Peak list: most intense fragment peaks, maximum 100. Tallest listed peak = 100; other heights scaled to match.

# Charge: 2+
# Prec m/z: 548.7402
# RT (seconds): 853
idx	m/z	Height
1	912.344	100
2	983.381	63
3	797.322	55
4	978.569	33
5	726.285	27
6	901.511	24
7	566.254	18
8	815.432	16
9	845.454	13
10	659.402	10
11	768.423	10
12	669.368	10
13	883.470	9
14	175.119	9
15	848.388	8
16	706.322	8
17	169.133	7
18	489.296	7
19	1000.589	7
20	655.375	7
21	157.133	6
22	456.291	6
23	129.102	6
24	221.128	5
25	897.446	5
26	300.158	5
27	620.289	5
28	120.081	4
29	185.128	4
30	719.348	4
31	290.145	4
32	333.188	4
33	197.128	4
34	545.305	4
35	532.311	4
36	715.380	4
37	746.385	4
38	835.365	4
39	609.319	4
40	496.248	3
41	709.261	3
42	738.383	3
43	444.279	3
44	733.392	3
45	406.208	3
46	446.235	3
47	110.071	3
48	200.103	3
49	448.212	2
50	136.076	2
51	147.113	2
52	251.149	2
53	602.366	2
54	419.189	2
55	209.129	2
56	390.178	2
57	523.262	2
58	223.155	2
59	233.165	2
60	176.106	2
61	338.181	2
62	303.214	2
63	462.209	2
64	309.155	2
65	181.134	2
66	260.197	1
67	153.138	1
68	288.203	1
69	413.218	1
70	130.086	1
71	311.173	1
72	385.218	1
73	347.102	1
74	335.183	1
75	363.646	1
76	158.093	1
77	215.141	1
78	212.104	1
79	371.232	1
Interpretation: LADAC[Carbamidomethyl]FEDR
Confidence: very strong, 99%
Theoretical neutral mass: 1095.4655 Da; Share of listed intensity explained: 51%; Source protein: Golgi apparatus protein 1 (PPAR00522_LOCUS1567, A0A7S0UQB4); Precursor neutral mass: 1095.466 Da; Residues whose order the peaks leave open: none
Assignments:
- 120.081: immonium F
- 157.133: a2
- 158.093: y1-17
- 175.119: y1
- 185.128: b2
- 290.145: y2
- 300.158: b3
- 347.102: int. DAC[Carbamidomethyl]
- 363.646: y5^2
- 419.189: y3
- 566.254: y4
- 709.261: y5-17
- 726.285: y5
- 797.322: y6
- 912.344: y7
- 983.381: y8

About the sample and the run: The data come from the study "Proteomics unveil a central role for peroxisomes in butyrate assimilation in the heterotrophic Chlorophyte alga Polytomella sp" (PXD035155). This one is from Polytomella sp. SAG 198.80. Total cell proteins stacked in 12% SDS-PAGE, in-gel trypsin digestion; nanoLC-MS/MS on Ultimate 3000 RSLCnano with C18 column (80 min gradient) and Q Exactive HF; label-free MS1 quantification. Recorded for this sample: strain: SAG 198.80; material: cells; medium: HAP medium with acetate (1 gC/L); time: exponential growth phase. The peptides come from proteins digested with trypsin. For these measurements the instrument was Q Exactive HF.